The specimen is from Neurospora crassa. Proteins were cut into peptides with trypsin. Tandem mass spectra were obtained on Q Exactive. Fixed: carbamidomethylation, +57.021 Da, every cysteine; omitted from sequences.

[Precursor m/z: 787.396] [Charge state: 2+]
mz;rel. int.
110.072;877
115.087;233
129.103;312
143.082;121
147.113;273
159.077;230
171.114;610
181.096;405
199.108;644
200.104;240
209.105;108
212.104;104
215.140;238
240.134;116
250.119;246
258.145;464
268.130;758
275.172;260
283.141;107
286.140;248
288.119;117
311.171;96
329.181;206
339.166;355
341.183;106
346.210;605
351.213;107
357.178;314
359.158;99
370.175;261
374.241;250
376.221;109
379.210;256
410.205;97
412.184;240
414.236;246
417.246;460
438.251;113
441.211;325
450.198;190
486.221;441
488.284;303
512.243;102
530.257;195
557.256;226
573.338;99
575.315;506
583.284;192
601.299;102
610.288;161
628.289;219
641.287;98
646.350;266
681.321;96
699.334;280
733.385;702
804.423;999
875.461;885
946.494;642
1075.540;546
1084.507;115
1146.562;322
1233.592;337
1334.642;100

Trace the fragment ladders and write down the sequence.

Precursor: m/z 787.396; charge: 2+; neutral mass: 1572.777 Da.

From the C-terminus, the y series, with water plus one proton (19.018) as its origin:
y1 147.113: +128.095 = K
y2 275.172: +128.059 = Q
y3 346.210: +71.038 = A
y4 417.246: +71.036 = A
y5 488.284: +71.038 = A
y6 575.315: +87.031 = S
y7 646.350: +71.035 = A
y8 733.385: +87.035 = S
y9 804.423: +71.038 = A
y10 875.461: +71.038 = A
y11 946.494: +71.033 = A
y12 1075.540: +129.046 = E
y13 1146.562: +71.022 = A
y15 1334.642: +188.080 = a gap that fits G + M, or S + T (order open)
From the end of the y ladder to the whole peptide (MH+): 239.14 = residues left unassigned

b series, read from the N-terminus, starting from a proton (1.007):
b2 143.082: +142.075 = maybe A + A
b3 240.134: +97.052 = P
b4 341.183: +101.049 = T
b? 628.289: +287.106 = residues left unassigned
b? 699.334: +71.045 = A

Across the two ladders, b 341.183 to the complement of y 1146.562: 87.05 = S

Partial sequence: [gap 142.075]PTSAEAAASASAAAQK.

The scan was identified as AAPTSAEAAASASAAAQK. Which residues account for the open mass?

Gap 142.075 -> AA (142.074)
Whole peptide: calculated 1572.774 Da, measured 1572.777.

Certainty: very strong
Peaks accounted for:
804.423 y9
875.461 y10
268.130 int. PTS-H2O
733.385 y8
199.108 int. PT
946.494 y11
171.114 int. PT-CO
346.210 y3
1075.540 y12
575.315 y6
258.145 y2-NH3
417.246 y4
486.221 int. PTSAE
181.096 int. PT-H2O
1146.562 y13
357.178 int. APTS
129.103 y1-H2O
488.284 y5
699.334 b8
147.113 y1
646.350 y7
275.172 y2
286.140 int. PTS
200.104 int. AQ
115.087 a2
159.077 int. SA
557.256 int. PTSAEA
628.289 b7
329.181 y3-NH3
610.288 b7-H2O
143.082 b2
288.119 int. SAE
240.134 b3
341.183 b4
1334.642 y15
359.158 int. SAEA
410.205 b5-H2O
681.321 b8-H2O